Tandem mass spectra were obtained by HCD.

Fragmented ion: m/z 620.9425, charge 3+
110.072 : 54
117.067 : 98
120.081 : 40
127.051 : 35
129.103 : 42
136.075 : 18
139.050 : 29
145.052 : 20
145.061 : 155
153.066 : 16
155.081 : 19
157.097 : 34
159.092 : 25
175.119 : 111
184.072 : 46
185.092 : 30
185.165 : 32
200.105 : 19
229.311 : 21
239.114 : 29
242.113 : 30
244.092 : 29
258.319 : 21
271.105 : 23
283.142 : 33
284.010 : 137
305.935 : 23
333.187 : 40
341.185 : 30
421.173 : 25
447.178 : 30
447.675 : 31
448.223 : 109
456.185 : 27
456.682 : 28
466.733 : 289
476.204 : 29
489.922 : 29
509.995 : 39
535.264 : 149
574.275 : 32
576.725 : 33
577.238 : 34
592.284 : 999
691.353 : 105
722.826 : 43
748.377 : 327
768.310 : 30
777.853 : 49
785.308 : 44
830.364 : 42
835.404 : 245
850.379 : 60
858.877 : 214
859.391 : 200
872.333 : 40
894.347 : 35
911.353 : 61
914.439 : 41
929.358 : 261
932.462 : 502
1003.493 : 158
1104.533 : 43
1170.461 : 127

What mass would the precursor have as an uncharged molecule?
1859.806 Da, calculated as (m/z − 1.00728) × 3.

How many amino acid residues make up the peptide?
19 residues long.

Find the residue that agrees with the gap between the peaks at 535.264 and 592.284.
Observed 57.020, residue mass 57.021, matched to glycine (G).

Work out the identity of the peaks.
y1 +R = 175.119, y3 +SW = 448.223, y4 +S = 535.264, y5 +G = 592.284, y6 +V = 691.353, y7 +G = 748.377, y8 +S = 835.404, y9 +P = 932.462, y9++ = 466.733, y10 +A = 1003.493, y11 +T = 1104.533, y16++ = 830.364, y17++ +G = 858.877, b2 +GS = 145.061, b10 = 929.358, b13 +PSG = 1170.461, y5-H2O = 574.275, y9-H2O = 914.439, y15-H2O++ = 777.853, y17-NH3++ = 850.379, b2-H2O = 127.051, b3-H2O = 184.072, b4-H2O = 271.105, b10-H2O = 911.353, b10-H2O++ = 456.185, b13-H2O++ = 576.725, a2 = 117.067, int. GV-CO = 129.103, int. GV = 157.097, int. PS = 185.092, int. HT = 239.114, int. PSG = 242.113, immonium H = 110.072, immonium W = 159.092, b10-H2O++ iso1 = 456.682

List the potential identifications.
GSGSESDHTAPSGVGSSWR (confident)

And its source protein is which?
Segment polarity protein dishevelled homolog DVL-1 (DVL1, O14640), residues 599 to 617.

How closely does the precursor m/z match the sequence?
theoretical_mz=620.9418; error=+1.2 ppm.

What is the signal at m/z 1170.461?
The peak at m/z 1170.461 is the ion b13, which here means the first 13 residues (GSGSESDHTAPSG), charge 1+.

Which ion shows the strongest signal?
Peak at m/z 592.284, assigned y5: the last 5 residues (GSSWR), charge 1+.